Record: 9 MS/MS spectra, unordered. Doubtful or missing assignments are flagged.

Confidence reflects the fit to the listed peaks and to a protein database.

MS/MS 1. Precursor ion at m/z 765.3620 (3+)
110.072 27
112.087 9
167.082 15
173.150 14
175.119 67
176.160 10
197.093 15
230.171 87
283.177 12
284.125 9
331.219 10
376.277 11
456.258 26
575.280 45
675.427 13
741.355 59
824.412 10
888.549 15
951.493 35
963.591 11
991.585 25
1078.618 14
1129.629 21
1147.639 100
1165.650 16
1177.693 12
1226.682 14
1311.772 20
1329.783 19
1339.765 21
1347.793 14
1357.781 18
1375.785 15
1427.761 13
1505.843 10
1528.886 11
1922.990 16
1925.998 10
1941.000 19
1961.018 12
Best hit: [TMT6plex]-TSSK[TMT6plex]ESS[Phospho]PIPS[Phospho]PTSDR [90%]
Peak identities:
112.087	imm. R-NH3
175.119	y1
230.171	whole tag
331.219	b1
575.280	y5
741.355	y7-H3PO4
951.493	y9-H3PO4
963.591	a5
991.585	b5
1078.618	b6
1147.639	b7-H3PO4
1357.781	b9-H3PO4

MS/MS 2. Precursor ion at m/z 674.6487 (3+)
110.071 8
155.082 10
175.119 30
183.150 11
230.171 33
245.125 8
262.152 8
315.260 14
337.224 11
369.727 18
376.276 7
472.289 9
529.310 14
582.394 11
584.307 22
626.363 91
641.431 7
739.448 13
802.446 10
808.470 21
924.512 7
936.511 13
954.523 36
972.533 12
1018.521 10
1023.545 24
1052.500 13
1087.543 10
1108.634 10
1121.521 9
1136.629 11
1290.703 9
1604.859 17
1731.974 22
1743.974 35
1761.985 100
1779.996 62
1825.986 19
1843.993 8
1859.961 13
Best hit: [TMT6plex]-LM[Oxidation]RSS[Phospho]TDS[Phospho]LPGPISR [45%] / [TMT6plex]-LM[Oxidation]RS[Phospho]STDS[Phospho]LPGPISR [35%] / [TMT6plex]-LM[Oxidation]RSST[Phospho]DS[Phospho]LPGPISR [20%]
Peak identities under the best match:
175.119	y1
230.171	whole tag
245.125	y2-NH3
262.152	y2
315.260	a1
472.289	y4
529.310	y5
582.394	b3-CH4SO
626.363	y6
739.448	y7
802.446	b5-H3PO4
808.470	y8-H3PO4
1018.521	b7-H3PO4
1052.500	b7-CH4SO

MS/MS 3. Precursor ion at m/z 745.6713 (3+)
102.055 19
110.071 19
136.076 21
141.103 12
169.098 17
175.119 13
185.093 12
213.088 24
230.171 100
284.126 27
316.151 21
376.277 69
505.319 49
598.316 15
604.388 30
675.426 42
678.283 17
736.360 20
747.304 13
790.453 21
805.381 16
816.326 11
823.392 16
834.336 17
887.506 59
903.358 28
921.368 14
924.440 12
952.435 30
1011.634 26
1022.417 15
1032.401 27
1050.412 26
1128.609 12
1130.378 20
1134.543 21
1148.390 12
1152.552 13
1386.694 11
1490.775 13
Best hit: [TMT6plex]-SS[Phospho]GHS[Phospho]SSELSPDAVEK[TMT6plex] [45%] / [TMT6plex]-S[Phospho]SGHS[Phospho]SSELSPDAVEK[TMT6plex] [20%] / [TMT6plex]-SSGHS[Phospho]S[Phospho]SELSPDAVEK[TMT6plex] [20%] / [TMT6plex]-SS[Phospho]GHSS[Phospho]SELSPDAVEK[TMT6plex] [5%]
Peak identities under the best match:
102.055	imm. E
110.071	imm. H
185.093	SP internal
213.088	PD internal
230.171	whole tag
284.126	PDA internal
376.277	y1
505.319	y2
604.388	y3
675.426	y4
678.283	b4
747.304	b5-H3PO4
790.453	y5
834.336	b6-H3PO4
887.506	y6
921.368	b7-H3PO4
1050.412	b8-H3PO4
1130.378	b8-H2O
1148.390	b8

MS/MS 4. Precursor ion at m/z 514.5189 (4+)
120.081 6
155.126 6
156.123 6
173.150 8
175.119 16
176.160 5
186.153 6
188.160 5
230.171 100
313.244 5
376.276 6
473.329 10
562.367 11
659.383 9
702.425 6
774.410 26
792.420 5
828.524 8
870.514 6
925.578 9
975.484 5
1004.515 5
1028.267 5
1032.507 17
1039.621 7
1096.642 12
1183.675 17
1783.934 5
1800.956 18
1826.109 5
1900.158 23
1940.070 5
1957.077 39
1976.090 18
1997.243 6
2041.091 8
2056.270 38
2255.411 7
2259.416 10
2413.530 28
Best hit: [TMT6plex]-RGFS[Phospho]DSGGGPPAK[TMT6plex]QR [70%] / [TMT6plex]-RGFSDS[Phospho]GGGPPAK[TMT6plex]QR [25%]
Peak identities under the best match:
120.081	imm. F
175.119	y1
230.171	whole tag
562.367	a3
659.383	b4-H3PO4
774.410	b5-H3PO4
828.524	y5
925.578	y6
975.484	b8-H3PO4
1032.507	b9-H3PO4
1039.621	y8
1096.642	y9
1183.675	y10

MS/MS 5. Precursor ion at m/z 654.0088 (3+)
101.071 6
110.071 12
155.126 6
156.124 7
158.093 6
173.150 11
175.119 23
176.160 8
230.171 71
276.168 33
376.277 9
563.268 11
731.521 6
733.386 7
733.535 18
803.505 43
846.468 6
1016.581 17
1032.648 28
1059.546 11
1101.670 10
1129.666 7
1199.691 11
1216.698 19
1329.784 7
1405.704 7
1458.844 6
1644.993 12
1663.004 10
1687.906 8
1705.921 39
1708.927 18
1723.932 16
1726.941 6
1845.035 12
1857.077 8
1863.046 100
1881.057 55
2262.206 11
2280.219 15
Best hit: [TMT6plex]-TK[TMT6plex]DSGS[Phospho]ISLQETR [65%] / [TMT6plex]-TK[TMT6plex]DS[Phospho]GSISLQETR [30%]
Peak identities under the best match:
101.071	imm. Q
158.093	y1-NH3
175.119	y1
230.171	whole tag
276.168	y2
733.386	y6
803.505	b3
846.468	y7
1016.581	b6-H3PO4
1059.546	y10-H3PO4
1129.666	b7-H3PO4
1216.698	b8-H3PO4
1329.784	b9-H3PO4

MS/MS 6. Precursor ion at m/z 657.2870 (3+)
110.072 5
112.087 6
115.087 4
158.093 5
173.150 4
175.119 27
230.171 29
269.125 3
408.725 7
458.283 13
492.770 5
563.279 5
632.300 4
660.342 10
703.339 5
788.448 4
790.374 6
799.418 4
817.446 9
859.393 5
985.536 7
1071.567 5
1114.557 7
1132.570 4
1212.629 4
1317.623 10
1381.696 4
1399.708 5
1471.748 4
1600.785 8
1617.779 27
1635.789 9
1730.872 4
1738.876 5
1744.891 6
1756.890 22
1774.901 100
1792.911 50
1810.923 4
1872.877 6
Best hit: [TMT6plex]-LDSDRVS[Phospho]SAS[Phospho]STAER [90%]
Peak identities:
112.087	imm. R-NH3
158.093	y1-NH3
175.119	y1
230.171	whole tag
408.725	b5²⁺
458.283	b2
492.770	b7-H3PO4²⁺
563.279	y5
632.300	y6-H3PO4
660.342	b4
703.339	y7-H3PO4
790.374	y8-H3PO4
799.418	b5-NH3
1071.567	b8-H3PO4

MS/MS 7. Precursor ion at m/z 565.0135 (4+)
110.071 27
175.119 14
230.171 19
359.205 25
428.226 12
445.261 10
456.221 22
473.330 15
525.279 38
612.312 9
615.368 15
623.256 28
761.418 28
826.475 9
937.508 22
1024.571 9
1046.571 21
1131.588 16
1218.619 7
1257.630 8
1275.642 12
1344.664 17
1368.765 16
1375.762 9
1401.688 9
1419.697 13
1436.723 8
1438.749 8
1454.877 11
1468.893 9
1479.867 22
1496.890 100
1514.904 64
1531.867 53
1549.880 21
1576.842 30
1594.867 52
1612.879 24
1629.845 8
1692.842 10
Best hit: [TMT6plex]-QSLGHGQHGSGSGQSPS[Phospho]PSR [95%]
Peak identities:
110.071	imm. H
175.119	y1
230.171	whole tag
359.205	y3
445.261	b2
525.279	y5-H3PO4
612.312	y6-H3PO4
615.368	b4
623.256	y5
937.508	b7
1131.588	b9
1218.619	b10
1257.630	b11-H2O
1275.642	b11
1344.664	b12-H2O
1401.688	b13-H2O
1419.697	b13

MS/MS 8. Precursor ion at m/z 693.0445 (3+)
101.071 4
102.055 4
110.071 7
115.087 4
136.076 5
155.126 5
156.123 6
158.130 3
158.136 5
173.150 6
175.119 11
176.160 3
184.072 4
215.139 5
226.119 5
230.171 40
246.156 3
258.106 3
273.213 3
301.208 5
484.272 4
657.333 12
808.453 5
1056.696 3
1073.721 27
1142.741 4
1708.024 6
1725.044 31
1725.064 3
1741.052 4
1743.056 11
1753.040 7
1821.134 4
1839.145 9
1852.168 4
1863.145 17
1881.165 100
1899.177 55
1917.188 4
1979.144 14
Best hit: [TMT6plex]-AGGS[Phospho]AALS[Phospho]PSK[TMT6plex]K[TMT6plex]R [90%]
Peak identities:
175.119	y1
230.171	whole tag
273.213	a1
301.208	b1
484.272	b4-H3PO4
1056.696	y5-NH3
1073.721	y5
1142.741	y6-H3PO4

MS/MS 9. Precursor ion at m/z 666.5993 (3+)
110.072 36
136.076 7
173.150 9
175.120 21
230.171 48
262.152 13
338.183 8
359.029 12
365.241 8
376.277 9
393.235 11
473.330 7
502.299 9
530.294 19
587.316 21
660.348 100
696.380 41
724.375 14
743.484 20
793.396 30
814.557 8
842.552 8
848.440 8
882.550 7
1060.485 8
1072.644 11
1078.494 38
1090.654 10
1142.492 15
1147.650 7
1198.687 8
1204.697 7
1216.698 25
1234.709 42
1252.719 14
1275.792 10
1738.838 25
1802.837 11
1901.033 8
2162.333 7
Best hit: [TMT6plex]-YHGHS[Phospho]M[Oxidation]SDPGVS[Phospho]YR [70%] / [TMT6plex]-YHGHSM[Oxidation]S[Phospho]DPGVS[Phospho]YR [30%]
Peak identities under the best match:
110.072	imm. H
136.076	imm. Y
175.120	y1
230.171	whole tag
338.183	y2
365.241	a1
393.235	b1
502.299	a2
530.294	b2
587.316	b3
660.348	y6-H3PO4
696.380	a4
724.375	b4
793.396	b5-H3PO4
1142.492	b8-H3PO4

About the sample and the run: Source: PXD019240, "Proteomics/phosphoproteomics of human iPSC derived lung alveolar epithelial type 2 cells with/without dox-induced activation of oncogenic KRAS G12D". Sample origin: Homo sapiens. Proteolytic enzyme: trypsin. MS/MS acquired on Q Exactive HF-X. Fragments with a clear isotope pattern were recalculated as singly charged ions.